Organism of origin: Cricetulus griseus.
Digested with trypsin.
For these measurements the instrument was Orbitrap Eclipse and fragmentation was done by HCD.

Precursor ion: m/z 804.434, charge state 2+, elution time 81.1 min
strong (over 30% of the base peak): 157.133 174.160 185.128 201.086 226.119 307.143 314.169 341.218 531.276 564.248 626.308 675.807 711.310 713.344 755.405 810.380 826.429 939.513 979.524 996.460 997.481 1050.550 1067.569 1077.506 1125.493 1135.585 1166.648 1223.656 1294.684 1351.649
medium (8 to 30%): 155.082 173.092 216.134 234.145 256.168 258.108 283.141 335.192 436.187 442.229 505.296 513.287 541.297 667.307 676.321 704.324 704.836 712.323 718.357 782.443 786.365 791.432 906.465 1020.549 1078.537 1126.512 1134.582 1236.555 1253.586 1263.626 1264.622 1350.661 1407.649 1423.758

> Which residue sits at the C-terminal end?
K, lysine.

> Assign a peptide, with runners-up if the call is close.
LAEAGVQLLSYQTSK
Est. probability: 99%

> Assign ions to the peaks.
234.145 y2
335.192 y3
626.308 y5
713.344 y6
826.429 y7
939.513 y8
1067.569 y9
1166.648 y10
1223.656 y11
1294.684 y12
185.128 b2
314.169 b3
442.229 b5
541.297 b6
782.443 b8
216.134 y2-H2O
1050.550 y9-NH3
157.133 a2
258.108 int. EAG
341.218 int. VQL

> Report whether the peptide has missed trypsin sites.
No, none.

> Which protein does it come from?
D-3-phosphoglycerate dehydrogenase (Phgdh, G3HP75), residues 485 to 499.

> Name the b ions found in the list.
b2, b3, b5, b6 and b8.

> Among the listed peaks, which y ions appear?
y2, y3, y5, y6, y7, y8, y9, y10, y11 and y12.